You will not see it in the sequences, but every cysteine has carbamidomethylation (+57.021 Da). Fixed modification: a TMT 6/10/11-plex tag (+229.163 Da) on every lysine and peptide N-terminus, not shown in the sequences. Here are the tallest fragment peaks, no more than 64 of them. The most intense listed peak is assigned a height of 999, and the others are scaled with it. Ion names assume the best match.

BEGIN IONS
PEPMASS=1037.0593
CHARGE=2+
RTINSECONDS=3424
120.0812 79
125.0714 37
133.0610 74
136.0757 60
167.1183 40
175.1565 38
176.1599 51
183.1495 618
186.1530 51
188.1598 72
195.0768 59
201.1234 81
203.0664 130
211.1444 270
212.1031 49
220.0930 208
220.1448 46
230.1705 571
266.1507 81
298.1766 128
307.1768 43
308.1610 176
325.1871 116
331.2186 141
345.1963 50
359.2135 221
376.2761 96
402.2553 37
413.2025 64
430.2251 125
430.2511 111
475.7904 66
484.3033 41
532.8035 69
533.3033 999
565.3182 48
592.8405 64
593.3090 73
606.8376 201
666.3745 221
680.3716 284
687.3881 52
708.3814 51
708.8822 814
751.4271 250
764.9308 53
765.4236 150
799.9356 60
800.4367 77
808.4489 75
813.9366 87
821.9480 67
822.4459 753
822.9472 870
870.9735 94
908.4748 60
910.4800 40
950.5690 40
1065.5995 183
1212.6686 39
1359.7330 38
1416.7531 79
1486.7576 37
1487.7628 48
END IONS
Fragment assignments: 133.0610 y1 +N, 220.0930 y2 +S, 430.2251 y4 +PI, 359.2135 b1 +E, 430.2511 b2 +A, 593.3090 b3 +Y, 950.5690 b4 +K, 1065.5995 b5 +D, 1212.6686 b6 +F, 1359.7330 b7 +F, 680.3716 b7^2+, 1416.7531 b8 +G, 708.8822 b8^2+, 765.4236 b9^2+ +I, 822.4459 b10^2+ +N, 870.9735 b11^2+ +P, 203.0664 y2-NH3, 413.2025 y4-NH3, 813.9366 b10-NH3^2+, 331.2186 a1, 402.2553 a2, 565.3182 a3, 298.1766 internal PIS, 325.1871 internal INP, 120.0812 imm F, 136.0757 imm Y, 230.1705 tag ion, 822.9472 b10^2+ iso1
Sequence: EAYKDFFGINPISN
Probability correct: 99%
Formula: C91[13C]8H147N19[15N]2O27; Error: +2.7 ppm; Explained intensity: 56%; Bond coverage: 13 of 13; Protein match: Sarcalumenin (Srl, Q7TQ48); Protein positions: 398-411; Taxon: Mus musculus; Measured neutral mass: 2072.104 Da; Order not fixed by the main ion series: none

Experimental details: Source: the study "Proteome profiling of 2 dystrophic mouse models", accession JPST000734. Species sampled: Mus musculus. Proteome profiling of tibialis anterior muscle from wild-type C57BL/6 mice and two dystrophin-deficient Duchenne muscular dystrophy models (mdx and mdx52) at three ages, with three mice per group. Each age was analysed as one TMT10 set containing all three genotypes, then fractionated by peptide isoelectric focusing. Sample conditions: strain: C57BL/6 background; material: tibialis anterior muscle; health: mixed: healthy and Duchenne muscular dystrophy models; time: 16 weeks of age; multiplexed genotypes: wild type, mdx, mdx52 (3 mice each); fraction: IEF fraction 30. For digestion, trypsin was used. Instrument: Q Exactive; fragmentation: HCD.